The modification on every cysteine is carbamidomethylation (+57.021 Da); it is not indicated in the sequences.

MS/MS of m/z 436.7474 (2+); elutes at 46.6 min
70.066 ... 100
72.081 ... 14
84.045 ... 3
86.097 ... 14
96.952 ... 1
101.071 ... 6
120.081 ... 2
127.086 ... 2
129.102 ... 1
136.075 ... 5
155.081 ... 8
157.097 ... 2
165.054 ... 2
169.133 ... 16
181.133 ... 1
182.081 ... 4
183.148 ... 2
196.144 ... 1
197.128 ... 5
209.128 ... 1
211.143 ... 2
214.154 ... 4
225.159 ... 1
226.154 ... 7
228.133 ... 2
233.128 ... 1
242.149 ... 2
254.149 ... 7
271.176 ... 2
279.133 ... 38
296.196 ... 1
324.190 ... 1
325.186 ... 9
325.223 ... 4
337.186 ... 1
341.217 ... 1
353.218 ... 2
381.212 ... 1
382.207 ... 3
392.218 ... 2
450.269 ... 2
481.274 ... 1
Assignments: 182.081 (y1 +Y), 279.133 (y2 +P), 392.218 (y3 +L), 157.097 (b2 +VG), 254.149 (b3 +P), 353.218 (b4 +V), 481.274 (b5 +Q), 129.102 (a2), 226.154 (a3), 325.223 (a4), 127.086 (int GP-CO), 155.081 (int GP), 169.133 (int PV-CO), 183.148 (int LP-CO), 197.128 (int PV), 211.143 (int LP), 214.154 (int QL-CO), 228.133 (int VQ), 242.149 (int QL), 325.186 (int PVQ), 341.217 (int VQL), 382.207 (int GPVQ), 70.066 (Imm-P), 72.081 (Imm-V), 84.045 (Imm-Q-NH3), 86.097 (Imm-L/I), 101.071 (Imm-Q), 136.075 (Imm-Y)
What it could be: {"VGPVQLPY": 0.98}
Mods: none; Calculated mass: 871.4804 Da; Precursor mass error: -0.1 ppm; Explained intensity: 93%; Bonds covered: 6 of 7

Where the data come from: Peptides were produced with trypsin as the protease. Peptides were fragmented with HCD.